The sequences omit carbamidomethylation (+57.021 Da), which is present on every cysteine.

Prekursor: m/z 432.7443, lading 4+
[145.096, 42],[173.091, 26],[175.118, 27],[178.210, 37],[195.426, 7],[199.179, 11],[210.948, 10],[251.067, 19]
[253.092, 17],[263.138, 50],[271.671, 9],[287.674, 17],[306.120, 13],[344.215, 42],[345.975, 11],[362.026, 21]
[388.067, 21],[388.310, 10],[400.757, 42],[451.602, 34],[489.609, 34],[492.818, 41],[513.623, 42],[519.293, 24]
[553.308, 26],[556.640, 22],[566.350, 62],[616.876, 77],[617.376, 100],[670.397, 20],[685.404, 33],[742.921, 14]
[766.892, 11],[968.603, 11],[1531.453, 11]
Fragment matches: 175.118 y1 | 287.674 y5++ | 344.215 y6++ | 400.757 y7++ | 492.818 y9++ | 566.350 y10++ | 616.876 y11++ | 685.404 y12++ | 742.921 y13++ | 519.293 y14+++ | 173.091 b2 | 670.397 y6-NH3 | 145.096 a2 | 253.092 internal-DH | 617.376 y11++ isotope
Proposed sequence: ATADHTFALILAATRR (very strong, 99%)
Modified residues: none
Chemical formula: C76H126N24O22
Calculated monoisotopic mass: 1726.9479 Da
Bond coverage: 10 of 15
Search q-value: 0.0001
From protein: D-isomer specific 2-hydroxyacid dehydrogenase NAD-binding protein (MSMEI_2469, I7G083)
Location: 102-117
Neutral mass: 1726.948 Da

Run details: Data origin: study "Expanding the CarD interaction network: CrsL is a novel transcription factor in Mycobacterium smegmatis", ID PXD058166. Sample source (organism): Mycolicibacterium smegmatis. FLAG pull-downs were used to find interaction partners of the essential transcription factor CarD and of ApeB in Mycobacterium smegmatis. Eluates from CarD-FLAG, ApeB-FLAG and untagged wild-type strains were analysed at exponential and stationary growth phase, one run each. The sample: material: cells; genotype: ApeB-FLAG; treatment: anhydrotetracycline induction; dose: 10 ng/mL anhydrotetracycline; time: stationary phase (24 h); medium: Middlebrook 7H9 with 0.2% glycerol and 0.05% Tween 80; extract: anti-FLAG immunoprecipitation eluate. Enzyme: trypsin. Instrument and fragmentation method: Orbitrap Fusion Lumos, HCD.